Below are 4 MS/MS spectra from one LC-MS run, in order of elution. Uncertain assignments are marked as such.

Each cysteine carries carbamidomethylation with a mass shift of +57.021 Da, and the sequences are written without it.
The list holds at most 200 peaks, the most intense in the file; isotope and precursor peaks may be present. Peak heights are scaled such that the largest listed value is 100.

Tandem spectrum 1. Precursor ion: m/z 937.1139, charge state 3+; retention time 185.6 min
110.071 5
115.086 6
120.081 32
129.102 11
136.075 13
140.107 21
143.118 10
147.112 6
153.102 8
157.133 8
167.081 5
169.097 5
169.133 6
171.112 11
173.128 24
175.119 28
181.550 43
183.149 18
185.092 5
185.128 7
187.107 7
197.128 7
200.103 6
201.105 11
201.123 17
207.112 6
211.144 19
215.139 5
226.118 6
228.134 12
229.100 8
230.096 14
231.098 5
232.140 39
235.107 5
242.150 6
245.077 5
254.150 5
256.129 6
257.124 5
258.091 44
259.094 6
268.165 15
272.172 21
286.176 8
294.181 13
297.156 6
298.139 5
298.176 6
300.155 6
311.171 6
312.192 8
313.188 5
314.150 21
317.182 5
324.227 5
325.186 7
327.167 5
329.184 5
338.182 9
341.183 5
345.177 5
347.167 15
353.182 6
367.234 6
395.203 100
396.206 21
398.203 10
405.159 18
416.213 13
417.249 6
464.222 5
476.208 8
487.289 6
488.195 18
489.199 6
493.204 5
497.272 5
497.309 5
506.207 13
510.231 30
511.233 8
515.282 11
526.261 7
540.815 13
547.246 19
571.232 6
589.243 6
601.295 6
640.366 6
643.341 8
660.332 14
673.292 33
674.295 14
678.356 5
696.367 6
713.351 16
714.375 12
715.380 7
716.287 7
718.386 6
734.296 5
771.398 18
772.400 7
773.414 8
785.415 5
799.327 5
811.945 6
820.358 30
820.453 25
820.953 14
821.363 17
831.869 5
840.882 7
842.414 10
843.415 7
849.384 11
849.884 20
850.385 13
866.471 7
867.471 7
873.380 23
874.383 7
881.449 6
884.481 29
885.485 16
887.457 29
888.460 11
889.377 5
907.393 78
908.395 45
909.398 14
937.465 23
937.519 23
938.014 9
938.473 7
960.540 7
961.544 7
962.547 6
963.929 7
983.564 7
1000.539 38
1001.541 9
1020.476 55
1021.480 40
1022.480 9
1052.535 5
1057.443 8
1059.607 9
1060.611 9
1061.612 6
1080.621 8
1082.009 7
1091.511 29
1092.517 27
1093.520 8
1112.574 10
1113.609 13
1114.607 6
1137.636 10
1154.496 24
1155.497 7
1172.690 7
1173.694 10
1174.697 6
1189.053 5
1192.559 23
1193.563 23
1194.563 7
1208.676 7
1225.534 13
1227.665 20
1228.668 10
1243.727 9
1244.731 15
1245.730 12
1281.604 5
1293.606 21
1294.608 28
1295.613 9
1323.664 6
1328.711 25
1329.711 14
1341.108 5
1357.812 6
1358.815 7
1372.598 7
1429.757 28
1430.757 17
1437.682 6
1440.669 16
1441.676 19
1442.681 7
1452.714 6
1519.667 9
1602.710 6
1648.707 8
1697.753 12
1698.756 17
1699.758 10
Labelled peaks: 120.081 -> imm(F), 136.075 -> imm(Y), 143.118 -> a2, 153.102 -> b2-H2O, 171.112 -> b2, 175.119 -> y1, 242.150 -> internal AGI, 257.124 -> internal QAG, 268.165 -> internal GIP, 286.176 -> internal TAL, 338.182 -> y2, 341.183 -> b4-H2O, 345.177 -> internal VSTG, 395.203 -> y3, 396.206 -> y3 13C, 398.203 -> b5-H2O, 405.159 -> internal PCF, 416.213 -> b5, 487.289 -> a6, 493.204 -> y4-NH3, 497.272 -> b6-H2O, 506.207 -> internal PCFT, 510.231 -> y4, 511.233 -> y4 13C, 515.282 -> b6, 643.341 -> b7, 673.292 -> y5, 674.295 -> y5 13C, 696.367 -> b8-H2O, 714.375 -> b8, 715.380 -> b8 13C, 734.296 -> internal PMPCFT, 771.398 -> b9, 772.400 -> b9 13C, 820.358 -> y6, 821.363 -> y6 13C, 849.384 -> y14²⁺, 849.884 -> y14²⁺ 13C, 850.385 -> y14²⁺ 13C2, 866.471 -> b10-H2O, 867.471 -> b10-H2O 13C, 884.481 -> b10, 885.485 -> b10 13C, 889.377 -> y7-H2O, 907.393 -> y7, 908.395 -> y7 13C, 909.398 -> y7 13C2, 1020.476 -> y8, 1021.480 -> y8 13C, 1022.480 -> y8 13C2, 1091.511 -> y9, 1092.517 -> y9 13C, 1093.520 -> y9 13C2, 1112.574 -> b12, 1189.053 -> y21-NH3²⁺, 1192.559 -> y10, 1193.563 -> y10 13C, 1194.563 -> y10 13C2, 1293.606 -> y11, 1294.608 -> y11 13C, 1295.613 -> y11 13C2, 1440.669 -> y12, 1441.676 -> y12 13C, 1442.681 -> y12 13C2, 1697.753 -> y14, 1698.756 -> y14 13C, 1699.758 -> y14 13C2
ID: AVSTGVQAGIPMPCFTTALSFYDGYR
How sure: confident, 99%
Next best: none found
Elemental formula: C126H189N31O38S2
Cleavages seen: 20 of 25
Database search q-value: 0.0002
Neutral mass: 2808.320 Da

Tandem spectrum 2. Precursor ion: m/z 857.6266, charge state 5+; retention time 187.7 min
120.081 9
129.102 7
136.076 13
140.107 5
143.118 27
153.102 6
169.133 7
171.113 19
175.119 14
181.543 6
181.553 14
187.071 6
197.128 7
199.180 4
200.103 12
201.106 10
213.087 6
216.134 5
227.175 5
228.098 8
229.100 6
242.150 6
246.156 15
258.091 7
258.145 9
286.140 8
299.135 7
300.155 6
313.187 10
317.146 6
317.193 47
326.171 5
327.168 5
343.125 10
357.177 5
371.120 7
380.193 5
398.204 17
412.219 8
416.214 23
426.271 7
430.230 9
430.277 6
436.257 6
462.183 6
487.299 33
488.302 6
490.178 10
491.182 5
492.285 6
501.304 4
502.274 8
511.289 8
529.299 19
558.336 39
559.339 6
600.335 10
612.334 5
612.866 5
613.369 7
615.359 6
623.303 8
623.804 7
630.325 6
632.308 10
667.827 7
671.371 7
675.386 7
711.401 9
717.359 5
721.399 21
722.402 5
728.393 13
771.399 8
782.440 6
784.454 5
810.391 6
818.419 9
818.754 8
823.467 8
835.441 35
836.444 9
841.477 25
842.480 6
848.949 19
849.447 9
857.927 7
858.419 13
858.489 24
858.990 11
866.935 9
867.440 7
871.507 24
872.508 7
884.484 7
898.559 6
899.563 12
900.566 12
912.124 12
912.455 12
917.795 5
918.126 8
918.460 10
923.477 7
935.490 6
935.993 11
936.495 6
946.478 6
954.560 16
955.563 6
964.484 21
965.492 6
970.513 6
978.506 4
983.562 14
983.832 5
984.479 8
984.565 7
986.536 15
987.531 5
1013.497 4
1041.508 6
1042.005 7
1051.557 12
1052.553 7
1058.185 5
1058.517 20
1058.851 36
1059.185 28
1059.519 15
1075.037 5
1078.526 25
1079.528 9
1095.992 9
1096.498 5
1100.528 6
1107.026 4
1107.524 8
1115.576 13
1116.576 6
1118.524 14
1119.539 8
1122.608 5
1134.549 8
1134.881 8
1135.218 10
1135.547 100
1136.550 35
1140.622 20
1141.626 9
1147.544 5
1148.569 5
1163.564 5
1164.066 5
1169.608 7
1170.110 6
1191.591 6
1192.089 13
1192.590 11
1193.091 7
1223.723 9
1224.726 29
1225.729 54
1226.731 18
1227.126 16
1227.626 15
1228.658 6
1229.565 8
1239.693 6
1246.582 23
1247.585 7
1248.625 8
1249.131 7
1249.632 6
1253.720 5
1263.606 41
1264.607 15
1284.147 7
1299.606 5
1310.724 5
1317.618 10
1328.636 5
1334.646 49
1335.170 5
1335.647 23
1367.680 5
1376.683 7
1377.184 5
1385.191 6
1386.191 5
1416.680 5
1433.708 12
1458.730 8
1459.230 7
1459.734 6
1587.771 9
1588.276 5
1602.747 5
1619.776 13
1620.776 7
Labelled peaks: 120.081 -> imm(F), 136.076 -> imm(Y), 143.118 -> a2, 153.102 -> b2-H2O, 171.113 -> b2, 175.119 -> y1, 258.145 -> b3, 398.204 -> b5-H2O, 416.214 -> b5, 492.285 -> y9²⁺, 502.274 -> y4, 615.359 -> y5, 771.399 -> b9, 884.484 -> b10, 935.490 -> y16²⁺, 935.993 -> y16²⁺ 13C, 936.495 -> y16²⁺ 13C2, 983.562 -> y9, 984.565 -> y9 13C, 1058.185 -> y27³⁺, 1191.591 -> y20²⁺, 1192.089 -> y20²⁺ 13C, 1192.590 -> y20²⁺ 13C2, 1193.091 -> y20²⁺ 13C3
ID: AVSTGVQAGIPMPCFTTALSFYDGYRHEMLPASLIQAQR
How sure: possible, 60%
Next best: none found
Neutral mass: 4283.097 Da
Probably co-isolated: AVSSAIAQLLGEVAQGNENYAGIAAR (3+, m/z 858.45): 246.156 -> y2, 317.193 -> y3, 430.277 -> y4, 487.299 -> y5, 529.299 -> b6, 558.336 -> y6, 600.335 -> b7, 721.399 -> y7, 728.393 -> b8, 835.441 -> y8, 841.477 -> b9, 954.560 -> b10, 964.484 -> y9, 1078.526 -> y10, 1135.547 -> y11, 1140.622 -> b12, 1239.693 -> b13, 1263.606 -> y12, 1310.724 -> b14, 1334.646 -> y13, 1433.708 -> y14, 1619.776 -> y16

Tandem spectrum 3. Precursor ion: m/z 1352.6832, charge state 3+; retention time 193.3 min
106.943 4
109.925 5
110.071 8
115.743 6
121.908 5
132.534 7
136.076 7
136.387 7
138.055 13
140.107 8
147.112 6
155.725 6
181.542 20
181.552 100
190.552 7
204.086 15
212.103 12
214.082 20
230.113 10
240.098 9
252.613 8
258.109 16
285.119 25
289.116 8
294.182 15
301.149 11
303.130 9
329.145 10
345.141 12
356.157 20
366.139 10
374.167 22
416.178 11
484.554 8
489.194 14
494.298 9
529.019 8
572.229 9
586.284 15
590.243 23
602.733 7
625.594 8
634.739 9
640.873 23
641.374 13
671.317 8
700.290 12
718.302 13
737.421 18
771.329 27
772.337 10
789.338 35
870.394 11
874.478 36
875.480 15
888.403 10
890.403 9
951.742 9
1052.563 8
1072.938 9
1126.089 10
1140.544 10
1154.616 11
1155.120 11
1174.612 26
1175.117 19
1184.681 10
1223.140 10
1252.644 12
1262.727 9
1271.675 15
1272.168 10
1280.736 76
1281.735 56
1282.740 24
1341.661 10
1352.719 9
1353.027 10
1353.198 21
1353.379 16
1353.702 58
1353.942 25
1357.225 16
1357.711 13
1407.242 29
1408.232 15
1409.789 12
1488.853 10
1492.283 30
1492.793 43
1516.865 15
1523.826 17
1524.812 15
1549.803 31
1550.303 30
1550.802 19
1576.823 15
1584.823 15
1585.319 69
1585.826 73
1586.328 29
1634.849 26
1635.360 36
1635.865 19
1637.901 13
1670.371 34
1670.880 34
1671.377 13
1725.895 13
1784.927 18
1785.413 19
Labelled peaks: 110.071 -> imm(H), 136.076 -> imm(Y), 147.112 -> y1, 212.103 -> internal SAA-H2O, 214.082 -> b3-H2O, 230.113 -> internal SAA, 258.109 -> internal AAD, 285.119 -> b4-H2O, 294.182 -> y2, 301.149 -> internal TQA, 303.130 -> b4, 345.141 -> internal DTQ, 356.157 -> b5-H2O, 374.167 -> b5, 416.178 -> internal ADTQ, 489.194 -> b6, 494.298 -> y4, 572.229 -> b7-H2O, 590.243 -> b7, 640.873 -> y12²⁺, 641.374 -> y12²⁺ 13C, 700.290 -> b8-H2O, 718.302 -> b8, 737.421 -> y7, 771.329 -> b9-H2O, 772.337 -> b9-H2O 13C, 789.338 -> b9, 870.394 -> b10-H2O, 874.478 -> y8, 875.480 -> y8 13C, 888.403 -> b10, 1262.727 -> y12-H2O, 1280.736 -> y12, 1281.735 -> y12 13C, 1282.740 -> y12 13C2, 1409.789 -> y13, 1523.826 -> y14, 1584.823 -> y29²⁺
ID: SGSAADTQAVADAVTYQLGFHSIELNEPPLVHTAASLFK
How sure: probable, 90%
Next best: none found
Elemental formula: C181H279N47O59
Cleavages seen: 15 of 38
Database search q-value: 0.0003
Neutral mass: 4055.028 Da

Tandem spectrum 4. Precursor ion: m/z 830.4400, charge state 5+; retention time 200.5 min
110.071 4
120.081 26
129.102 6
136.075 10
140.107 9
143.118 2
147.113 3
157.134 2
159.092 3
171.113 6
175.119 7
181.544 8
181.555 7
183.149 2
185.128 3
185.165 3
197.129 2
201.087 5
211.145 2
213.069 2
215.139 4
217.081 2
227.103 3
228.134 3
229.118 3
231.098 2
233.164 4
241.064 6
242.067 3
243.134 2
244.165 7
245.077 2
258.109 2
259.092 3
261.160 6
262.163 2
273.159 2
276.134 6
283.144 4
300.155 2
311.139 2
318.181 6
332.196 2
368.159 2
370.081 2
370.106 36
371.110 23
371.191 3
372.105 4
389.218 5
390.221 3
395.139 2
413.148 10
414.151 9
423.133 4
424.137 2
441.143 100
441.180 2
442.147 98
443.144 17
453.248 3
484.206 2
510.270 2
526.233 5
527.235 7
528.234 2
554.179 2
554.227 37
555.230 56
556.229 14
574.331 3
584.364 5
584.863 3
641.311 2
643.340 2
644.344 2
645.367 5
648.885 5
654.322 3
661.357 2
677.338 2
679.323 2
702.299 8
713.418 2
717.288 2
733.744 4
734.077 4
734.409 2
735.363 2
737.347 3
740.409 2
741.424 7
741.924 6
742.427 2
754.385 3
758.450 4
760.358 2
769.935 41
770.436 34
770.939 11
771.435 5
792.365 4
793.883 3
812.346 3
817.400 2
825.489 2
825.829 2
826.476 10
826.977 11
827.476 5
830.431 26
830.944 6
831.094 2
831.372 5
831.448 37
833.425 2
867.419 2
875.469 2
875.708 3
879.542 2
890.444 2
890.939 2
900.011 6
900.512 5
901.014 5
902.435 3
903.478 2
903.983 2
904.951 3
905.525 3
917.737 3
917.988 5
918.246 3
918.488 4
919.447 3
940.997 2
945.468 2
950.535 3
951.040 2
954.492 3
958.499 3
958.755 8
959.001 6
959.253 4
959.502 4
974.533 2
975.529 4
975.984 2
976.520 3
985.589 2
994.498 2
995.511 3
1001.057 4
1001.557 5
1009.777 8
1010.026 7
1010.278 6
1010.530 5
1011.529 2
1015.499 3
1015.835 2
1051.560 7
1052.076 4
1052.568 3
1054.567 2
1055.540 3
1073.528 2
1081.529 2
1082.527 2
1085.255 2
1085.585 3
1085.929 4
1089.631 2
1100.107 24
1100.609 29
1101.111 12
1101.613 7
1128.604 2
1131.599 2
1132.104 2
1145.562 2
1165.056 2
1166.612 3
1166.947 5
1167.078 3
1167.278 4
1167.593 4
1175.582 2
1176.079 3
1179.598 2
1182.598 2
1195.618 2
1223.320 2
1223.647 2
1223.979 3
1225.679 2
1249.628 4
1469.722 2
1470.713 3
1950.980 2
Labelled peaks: 110.071 -> imm(H), 120.081 -> imm(F), 136.075 -> imm(Y), 143.118 -> a2, 171.113 -> b2, 175.119 -> y1, 228.134 -> internal IGG, 300.155 -> internal PTT, 318.181 -> b3, 368.159 -> internal GFY, 584.364 -> y10²⁺, 584.863 -> y10²⁺ 13C, 648.885 -> y11²⁺, 661.357 -> internal PTTTFI, 733.744 -> y20³⁺, 734.077 -> y20³⁺ 13C, 734.409 -> y20³⁺ 13C2, 741.424 -> y13²⁺, 741.924 -> y13²⁺ 13C, 742.427 -> y13²⁺ 13C2, 769.935 -> y14²⁺, 770.436 -> y14²⁺ 13C, 770.939 -> y14²⁺ 13C2, 771.435 -> y14²⁺ 13C3, 826.476 -> y15²⁺, 826.977 -> y15²⁺ 13C, 827.476 -> y15²⁺ 13C2, 879.542 -> y7-NH3, 900.011 -> y16²⁺, 900.512 -> y16²⁺ 13C, 901.014 -> y16²⁺ 13C2, 950.535 -> y17²⁺, 951.040 -> y17²⁺ 13C, 994.498 -> b27³⁺, 1001.057 -> y18²⁺, 1001.557 -> y18²⁺ 13C, 1015.499 -> b18-NH3²⁺, 1085.255 -> y29³⁺, 1085.585 -> y29³⁺ 13C, 1085.929 -> y29³⁺ 13C2, 1100.107 -> y20²⁺, 1100.609 -> y20²⁺ 13C, 1101.111 -> y20²⁺ 13C2, 1101.613 -> y20²⁺ 13C3, 1166.612 -> y31³⁺, 1166.947 -> y31³⁺ 13C, 1167.078 -> b21-NH3²⁺, 1167.278 -> y31³⁺ 13C2, 1175.582 -> b21²⁺, 1176.079 -> b21²⁺ 13C, 1223.320 -> y33³⁺, 1223.647 -> y33³⁺ 13C, 1223.979 -> y33³⁺ 13C2
ID: LGFYGLDESDLDKVFHLPTTTFIGGQESALPLREIIR
How sure: probable, 90%
Next best: none found
Elemental formula: C190H295N47O57
Cleavages seen: 15 of 36
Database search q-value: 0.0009
Neutral mass: 4147.164 Da

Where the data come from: The study covers Escherichia coli and Homo sapiens. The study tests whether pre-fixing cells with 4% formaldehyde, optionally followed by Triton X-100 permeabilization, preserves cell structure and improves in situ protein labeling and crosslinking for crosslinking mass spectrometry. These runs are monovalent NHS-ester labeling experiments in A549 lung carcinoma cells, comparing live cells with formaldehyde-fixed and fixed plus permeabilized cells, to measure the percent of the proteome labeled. Recorded for this sample: strain: A549; material: cells; treatment: no fixation; dose: 1 mM labeling reagent; time: 30 min labeling; medium: Ham's F-12K with 10% FBS. Protease for the digest: trypsin. Measured on Orbitrap Eclipse (HCD).